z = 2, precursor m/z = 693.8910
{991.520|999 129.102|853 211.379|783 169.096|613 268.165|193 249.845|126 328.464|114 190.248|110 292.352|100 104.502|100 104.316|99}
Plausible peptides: {"APVKPADGSILYR": 0.90}
Modifications: none
Formula: C63H103N17O18
Calculated mass: 1385.7667 Da
Precursor mass error: +0.5 ppm
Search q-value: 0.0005
Protein: ATP-dependent helicase/nuclease subunit A (addA, P23478)
Location: 1033-1045
Protein's organism: Bacillus subtilis
Annotation: [(169.096, "b2"), (268.165, "b3"), (991.520, "y9")]

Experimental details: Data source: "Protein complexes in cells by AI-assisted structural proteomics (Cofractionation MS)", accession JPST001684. The sample material stems from Bacillus subtilis subsp. subtilis str. 168. Sample details: strain: 168. Digestion was done with trypsin. Instrument for these spectra: Q Exactive.